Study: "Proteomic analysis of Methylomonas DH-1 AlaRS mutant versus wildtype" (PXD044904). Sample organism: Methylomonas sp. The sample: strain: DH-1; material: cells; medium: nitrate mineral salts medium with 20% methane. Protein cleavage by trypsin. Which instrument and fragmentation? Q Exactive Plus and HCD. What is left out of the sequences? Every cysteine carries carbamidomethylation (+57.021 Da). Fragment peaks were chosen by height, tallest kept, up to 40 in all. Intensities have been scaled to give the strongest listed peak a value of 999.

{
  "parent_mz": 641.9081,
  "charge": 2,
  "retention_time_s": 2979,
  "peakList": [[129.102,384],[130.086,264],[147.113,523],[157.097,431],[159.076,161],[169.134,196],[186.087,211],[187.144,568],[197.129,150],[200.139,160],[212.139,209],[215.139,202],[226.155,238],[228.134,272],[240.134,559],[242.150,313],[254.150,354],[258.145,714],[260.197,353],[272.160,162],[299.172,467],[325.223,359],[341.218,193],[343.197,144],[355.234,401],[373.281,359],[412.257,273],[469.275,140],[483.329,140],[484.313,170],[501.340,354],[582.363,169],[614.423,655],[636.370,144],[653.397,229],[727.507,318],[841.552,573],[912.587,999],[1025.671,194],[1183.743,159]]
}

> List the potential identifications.
VGTLANILQLLK
Match probability: 0.99

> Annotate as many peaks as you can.
  129.102 a2
  130.086 y1-NH3
  147.113 y1
  157.097 b2
  159.076 int. GT
  186.087 int. AN
  187.144 int. TL-CO
  197.129 int. TL-H2O
  200.139 int. NI-CO
  215.139 int. TL
  228.134 int. NI
  240.134 b3-H2O
  242.150 int. LQ
  254.150 int. GTL-H2O
  258.145 b3
  260.197 y2
  272.160 int. GTL
  299.172 int. LAN
  341.218 int. NIL
  343.197 int. GTLA
  355.234 int. ILQ
  373.281 y3
  412.257 int. LANI
  469.275 int. NILQ
  483.329 y4-H2O
  484.313 y4-NH3
  501.340 y4
  614.423 y5
  727.507 y6
  841.552 y7
  912.587 y8
  1025.671 y9
  1183.743 y11